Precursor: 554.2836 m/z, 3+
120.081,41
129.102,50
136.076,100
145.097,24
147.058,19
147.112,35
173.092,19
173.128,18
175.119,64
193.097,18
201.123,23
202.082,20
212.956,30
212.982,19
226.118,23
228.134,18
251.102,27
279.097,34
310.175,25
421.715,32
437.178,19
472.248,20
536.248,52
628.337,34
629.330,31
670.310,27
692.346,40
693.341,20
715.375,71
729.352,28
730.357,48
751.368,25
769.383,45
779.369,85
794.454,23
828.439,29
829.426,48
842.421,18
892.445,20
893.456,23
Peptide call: TAGPQSQVLSGVVM(ox)DR - confident, 99%
Molecular formula: C68H117N21O25S
Calculated monoisotopic mass: 1659.8250 Da
Backbone bonds with an ion: 8 of 15
Protein: Alpha-adducin (ADD1, A0A3Q1MTX3)
Organism: Bos taurus
Observed mass: 1659.829 Da
Order not shown by the fragments: T1-A2, G3-Q7, G11-V12, M14-D15
Identified fragments: y1 +R (175.119), y3 +M(ox)D (437.178), y4 +V (536.248), y6 +GV (692.346), y7 +S (779.369), y8 +L (892.445), b2 +TA (173.092), b7 (670.310), b8 +V (769.383), y4-CH4SO (472.248), y6-CH4SO (628.337), y7-CH4SO (715.375), b8-H2O (751.368), a2 (145.097), internal AGP (226.118), y8 13C (893.456)

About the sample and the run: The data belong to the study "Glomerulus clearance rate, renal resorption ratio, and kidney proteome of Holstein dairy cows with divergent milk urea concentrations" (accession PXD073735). Organism: Bos taurus. Recorded for this sample: strain: German Holstein; material: kidney cortex and medulla; medium: total mixed ration, 15% crude protein. The digestion used trypsin. Instrument | Q Exactive HF.